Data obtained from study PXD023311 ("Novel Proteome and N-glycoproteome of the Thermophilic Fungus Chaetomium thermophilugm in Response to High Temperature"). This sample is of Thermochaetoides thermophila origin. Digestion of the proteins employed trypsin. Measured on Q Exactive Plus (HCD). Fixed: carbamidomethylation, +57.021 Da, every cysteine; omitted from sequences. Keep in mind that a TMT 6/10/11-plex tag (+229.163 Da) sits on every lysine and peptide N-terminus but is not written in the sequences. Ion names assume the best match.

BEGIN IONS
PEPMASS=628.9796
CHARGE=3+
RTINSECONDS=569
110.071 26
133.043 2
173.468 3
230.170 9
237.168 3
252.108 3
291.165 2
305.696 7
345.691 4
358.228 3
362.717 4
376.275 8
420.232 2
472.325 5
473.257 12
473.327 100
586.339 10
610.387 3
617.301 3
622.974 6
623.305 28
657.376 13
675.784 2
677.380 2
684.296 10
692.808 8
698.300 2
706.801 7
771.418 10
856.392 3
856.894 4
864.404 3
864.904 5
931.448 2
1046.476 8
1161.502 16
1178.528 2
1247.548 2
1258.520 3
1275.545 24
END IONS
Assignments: 376.275 [y1 +K] | 473.327 [y2 +P] | 237.168 [y2^2+] | 610.387 [y3 +H] | 305.696 [y3^2+] | 362.717 [y4^2+ +N] | 420.232 [y5^2+ +D] | 358.228 [b1 +Q] | 473.257 [b2 +D] | 586.339 [b3 +L] | 657.376 [b4 +A] | 771.418 [b5 +N] | 931.448 [b6 +C] | 1046.476 [b7 +D] | 1161.502 [b8 +D] | 1275.545 [b9 +N] | 706.801 [b10^2+ +H] | 1258.520 [b9-17] | 1247.548 [a9] | 622.974 [precursor-18^3+] | 623.305 [precursor-17^3+] | 252.108 [NH internal] | 110.071 [immonium H] | 133.043 [immonium C(cam)] | 230.170 [whole tag]
Best hit: QDLANCDDNHPK - 99%
Elemental formula: C72[13C]8H127N21[15N]2O27S | Matched intensity: 84% | From protein: Ribosomal protein L1-like protein (CTHT_0024940, G0S5N9) | Protein positions: 242-253 | Protein's organism: Chaetomium thermophilum | Observed mass: 1883.917 Da